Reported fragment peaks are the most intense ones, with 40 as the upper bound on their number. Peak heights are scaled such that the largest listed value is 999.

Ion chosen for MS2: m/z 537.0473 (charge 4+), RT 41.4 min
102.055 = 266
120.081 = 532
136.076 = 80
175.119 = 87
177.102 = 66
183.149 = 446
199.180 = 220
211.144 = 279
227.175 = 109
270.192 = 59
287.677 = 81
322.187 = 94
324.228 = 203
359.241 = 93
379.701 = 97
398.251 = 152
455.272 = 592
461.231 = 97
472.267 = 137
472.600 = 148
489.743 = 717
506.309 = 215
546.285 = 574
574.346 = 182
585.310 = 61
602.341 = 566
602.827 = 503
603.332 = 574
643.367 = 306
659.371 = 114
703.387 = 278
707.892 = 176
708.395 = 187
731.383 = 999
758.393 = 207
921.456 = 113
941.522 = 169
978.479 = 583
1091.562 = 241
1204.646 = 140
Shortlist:
  RLQGFEPILLGYDHFLAR - firm
Modifications: none
Share of listed intensity explained: 99%
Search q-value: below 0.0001
Species: Akkermansia muciniphila
Fragment assignments: 731.38 b6 | 489.74 y8++ | 455.27 b4 | 978.48 y8 | 603.33 y10++ 13C | 546.29 y9++ | 602.34 b5 | 120.08 immonium F | 602.83 y10++ | 183.15 int PI-CO | 643.37 y5 | 211.14 int PI | 703.39 a6 | 102.06 immonium E | 1091.56 y9 | 199.18 int IL-CO | 506.31 y4 | 758.39 y6 | 324.23 int PIL | 708.40 y12++ 13C | 574.35 a5 | 707.89 y12++ | 941.52 b8 | 398.25 b3 | 472.60 y12+++ 13C | 1204.65 y10 | 472.27 y12+++ | 659.37 y11++ | 921.46 y7 | 227.18 int IL | 379.70 y6++ | 461.23 y7++ | 322.19 y5++ | 359.24 y3 | 175.12 y1 | 136.08 immonium Y | 585.31 b5-NH3 | 270.19 b2

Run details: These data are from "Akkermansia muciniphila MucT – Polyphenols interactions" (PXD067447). Sample species: Akkermansia muciniphila ATCC BAA-835. Sample details: strain: MucT (ATCC BAA-835); material: cells; medium: basal medium; treatment: vehicle control; time: 21 h. Proteins were subjected to digestion with trypsin. How were the spectra acquired? On Orbitrap Exploris 480, using HCD.